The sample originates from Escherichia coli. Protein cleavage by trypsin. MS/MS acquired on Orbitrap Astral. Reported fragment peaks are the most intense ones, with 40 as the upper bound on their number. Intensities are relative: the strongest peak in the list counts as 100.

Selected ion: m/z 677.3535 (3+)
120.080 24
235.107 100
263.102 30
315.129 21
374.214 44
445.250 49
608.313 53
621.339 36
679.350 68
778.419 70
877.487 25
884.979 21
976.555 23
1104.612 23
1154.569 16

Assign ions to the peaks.
374.214 y4; 445.250 y5 +A; 608.313 y6 +Y; 679.350 y7 +A; 778.419 y8 +V; 877.487 y9 +V; 976.555 y10 +V; 1104.612 y11 +Q; 621.339 y12^2+ +H; 263.102 b2 +DF; 235.107 a2; 315.129 internal-NEA; 120.080 immonium F

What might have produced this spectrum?
DFNEALVHQVVVAYAAGAR
Est. probability: 0.99
Lower-ranked matches: -

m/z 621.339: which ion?
The ion y12^2+ accounts for m/z 621.339: the last 12 residues (HQVVVAYAAGAR), charge 2+.

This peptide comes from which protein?
Large ribosomal subunit protein uL4 (rplD, P60725), residues 22 to 40.

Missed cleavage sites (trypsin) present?
No.